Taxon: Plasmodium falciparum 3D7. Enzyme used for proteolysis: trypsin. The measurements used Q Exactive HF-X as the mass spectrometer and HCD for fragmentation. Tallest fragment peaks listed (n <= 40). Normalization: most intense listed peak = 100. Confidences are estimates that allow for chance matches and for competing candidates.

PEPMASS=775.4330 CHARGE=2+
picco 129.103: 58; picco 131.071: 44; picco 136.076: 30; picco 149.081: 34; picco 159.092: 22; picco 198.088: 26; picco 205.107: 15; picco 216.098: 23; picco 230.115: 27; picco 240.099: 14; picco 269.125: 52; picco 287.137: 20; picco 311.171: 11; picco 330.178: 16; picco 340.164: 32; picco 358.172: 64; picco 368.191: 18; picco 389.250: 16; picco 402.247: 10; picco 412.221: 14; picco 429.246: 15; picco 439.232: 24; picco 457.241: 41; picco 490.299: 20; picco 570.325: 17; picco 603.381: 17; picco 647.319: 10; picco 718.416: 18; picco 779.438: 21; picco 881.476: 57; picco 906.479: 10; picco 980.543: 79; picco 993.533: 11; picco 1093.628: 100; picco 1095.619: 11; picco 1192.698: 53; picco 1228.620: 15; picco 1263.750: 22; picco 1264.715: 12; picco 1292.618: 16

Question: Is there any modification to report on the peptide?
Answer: No.

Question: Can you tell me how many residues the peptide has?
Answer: Length: 15 residues.

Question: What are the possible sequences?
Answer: GASAAVIVYDITNKK
ID confidence: secure, 99%

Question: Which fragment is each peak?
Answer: 129.10 [y1-H2O+], 136.08 [Y immonium], 198.09 [b3-H2O+], 216.10 [b3+], 230.12 [internal ASA], 269.13 [b4-H2O+], 287.14 [b4+], 330.18 [a5+], 340.16 [b5-H2O+], 358.17 [b5+], 389.25 [y3+], 429.25 [a6+], 439.23 [b6-H2O+], 457.24 [b6+], 490.30 [y4+], 570.33 [b7+], 603.38 [y5+], 718.42 [y6+], 881.48 [y7+], 980.54 [y8+], 1093.63 [y9+], 1192.70 [y10+]

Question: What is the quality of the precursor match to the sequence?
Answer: Calculation gives m/z 775.4329, hence an error of +0.2 ppm.

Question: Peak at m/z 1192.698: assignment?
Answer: m/z 1192.698 is labelled y10+, which refers to the last 10 residues (VIVYDITNKK), charge 1+.